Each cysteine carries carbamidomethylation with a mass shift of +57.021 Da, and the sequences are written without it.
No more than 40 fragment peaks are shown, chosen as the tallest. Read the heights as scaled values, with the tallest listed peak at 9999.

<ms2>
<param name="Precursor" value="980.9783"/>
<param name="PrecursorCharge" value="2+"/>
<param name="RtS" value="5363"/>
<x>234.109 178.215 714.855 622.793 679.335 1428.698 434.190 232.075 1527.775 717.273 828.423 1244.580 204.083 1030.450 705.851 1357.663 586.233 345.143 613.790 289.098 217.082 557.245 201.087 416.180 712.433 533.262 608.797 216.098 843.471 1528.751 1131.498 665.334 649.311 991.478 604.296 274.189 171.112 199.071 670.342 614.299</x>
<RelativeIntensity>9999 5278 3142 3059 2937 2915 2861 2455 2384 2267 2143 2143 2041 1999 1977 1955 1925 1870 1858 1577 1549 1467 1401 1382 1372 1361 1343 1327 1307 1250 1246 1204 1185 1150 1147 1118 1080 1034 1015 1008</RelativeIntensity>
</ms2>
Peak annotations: 234.109 = y2, 434.190 = y4, 533.262 = y5, 604.296 = y6, 232.075 = b2, 289.098 = b3, 586.233 = b6, 717.273 = b7, 1030.450 = b10, 1131.498 = b11, 1244.580 = b12, 622.793 = b12++, 1357.663 = b13, 679.335 = b13++, 1428.698 = b14, 714.855 = b14++, 1527.775 = b15, 216.098 = y2-H2O, 217.082 = y2-NH3, 345.143 = y3-H2O, 416.180 = y4-H2O, 828.423 = y16-NH3++, 557.245 = b11-H2O++, 613.790 = b12-H2O++, 705.851 = b14-H2O++, 204.083 = a2, 171.112 = internal AV, 201.087 = internal EA, 614.299 = internal PEAMKG
Suggested sequence: CAGPEAMKGQTLLAVAESQ [0.99]
Calculated monoisotopic mass: 1959.9394 Da | Precursor error: +1.4 ppm | Share of listed intensity explained: 79% | Bond coverage: 11 of 18 | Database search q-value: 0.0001 | Observed mass: 1959.942 Da | Order taken from the database: C1-A2, P4-A6, K8-Q10, A16-E17, S18-Q19

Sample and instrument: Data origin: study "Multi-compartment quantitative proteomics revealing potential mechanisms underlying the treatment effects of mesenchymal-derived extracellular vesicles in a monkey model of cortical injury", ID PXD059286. Material from Macaca mulatta was analysed. Conditions of this sample: material: depleted plasma; health: cortical injury of primary motor cortex; time: 14 days after injury (before second infusion). Digested with trypsin. Instrument: Orbitrap Fusion Lumos, HCD.